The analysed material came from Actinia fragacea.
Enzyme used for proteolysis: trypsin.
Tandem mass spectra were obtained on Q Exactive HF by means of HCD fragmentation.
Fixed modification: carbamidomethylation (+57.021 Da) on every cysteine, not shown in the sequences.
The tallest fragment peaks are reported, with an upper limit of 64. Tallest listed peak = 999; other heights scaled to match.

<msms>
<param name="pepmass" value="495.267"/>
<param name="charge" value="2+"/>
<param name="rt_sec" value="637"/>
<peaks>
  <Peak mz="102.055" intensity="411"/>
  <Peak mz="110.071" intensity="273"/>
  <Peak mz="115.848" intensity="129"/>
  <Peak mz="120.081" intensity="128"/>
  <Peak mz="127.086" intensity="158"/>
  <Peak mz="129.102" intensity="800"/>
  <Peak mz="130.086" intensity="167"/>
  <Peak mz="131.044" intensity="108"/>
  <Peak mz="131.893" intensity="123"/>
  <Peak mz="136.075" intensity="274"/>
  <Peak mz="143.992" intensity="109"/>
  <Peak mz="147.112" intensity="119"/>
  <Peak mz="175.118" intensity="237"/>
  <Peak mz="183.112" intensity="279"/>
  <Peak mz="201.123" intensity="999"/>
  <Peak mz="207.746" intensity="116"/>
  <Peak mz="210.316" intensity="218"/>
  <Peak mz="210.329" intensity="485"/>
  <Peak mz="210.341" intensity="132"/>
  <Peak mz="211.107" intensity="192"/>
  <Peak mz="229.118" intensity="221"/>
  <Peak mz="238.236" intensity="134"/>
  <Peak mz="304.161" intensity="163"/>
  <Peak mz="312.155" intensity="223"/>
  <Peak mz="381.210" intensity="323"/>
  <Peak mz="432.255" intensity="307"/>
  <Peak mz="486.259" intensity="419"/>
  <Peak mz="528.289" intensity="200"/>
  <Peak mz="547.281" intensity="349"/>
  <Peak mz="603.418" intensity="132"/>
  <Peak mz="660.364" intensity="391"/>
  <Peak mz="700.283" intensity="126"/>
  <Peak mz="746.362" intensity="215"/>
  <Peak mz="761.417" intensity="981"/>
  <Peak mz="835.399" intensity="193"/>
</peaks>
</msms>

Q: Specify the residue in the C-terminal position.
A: Arginine, written R.

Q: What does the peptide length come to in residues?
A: A total of 8 residues.

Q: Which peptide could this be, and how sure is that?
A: EVTLDKER
How sure: very strong

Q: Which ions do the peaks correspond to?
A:
a2 201.123
y6 761.417
prec-H2O++ 486.259
a1 102.055
y5 660.364
y4 547.281
y6++ 381.210
y3 432.255
y1 175.118
b3-H2O 312.155
b2 229.118
b2-H2O 211.107
y2 304.161